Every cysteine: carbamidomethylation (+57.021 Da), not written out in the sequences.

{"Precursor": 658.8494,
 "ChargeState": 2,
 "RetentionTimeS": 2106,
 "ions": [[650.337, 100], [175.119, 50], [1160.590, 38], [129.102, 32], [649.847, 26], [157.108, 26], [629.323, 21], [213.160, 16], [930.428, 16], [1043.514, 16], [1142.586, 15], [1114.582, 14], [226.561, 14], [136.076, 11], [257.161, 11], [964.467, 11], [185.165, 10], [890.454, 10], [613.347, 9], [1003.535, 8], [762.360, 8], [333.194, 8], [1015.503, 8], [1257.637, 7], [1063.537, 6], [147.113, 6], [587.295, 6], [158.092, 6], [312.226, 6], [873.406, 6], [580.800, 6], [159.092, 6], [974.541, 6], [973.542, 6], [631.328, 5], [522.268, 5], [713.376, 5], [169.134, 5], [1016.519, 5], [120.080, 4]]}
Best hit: RPVCSICGIVR (99%)
Modified residues: only the fixed ones; Calculated mass: 1315.6853 Da; Matched intensity: 67%; Bond coverage: 8 of 10; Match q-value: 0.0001; Protein's organism: Fervidobacterium pennivorans; Residues the ladder does not order: C4-I6
Assignments: 650.337 = p-NH3(2+); 175.119 = y1; 1160.590 = y10; 649.847 = p-H2O(2+); 157.108 = y1-H2O; 213.160 = IV internal; 930.428 = b8; 1043.514 = b9; 1142.586 = b10; 1114.582 = a10; 257.161 = y2-NH3; 964.467 = y8; 185.165 = IV-CO internal; 1063.537 = y9; 587.295 = y5-NH3; 158.092 = y1-NH3; 873.406 = b7; 580.800 = y10(2+); 713.376 = b6

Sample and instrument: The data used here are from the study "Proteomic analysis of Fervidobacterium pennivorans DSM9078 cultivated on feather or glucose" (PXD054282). The sample material stems from Fervidobacterium pennivorans DSM 9078. Recorded for this sample: strain: DSM 9078; genome: CP003260. Digested with trypsin. Mass spectrometer: Orbitrap Exploris 480.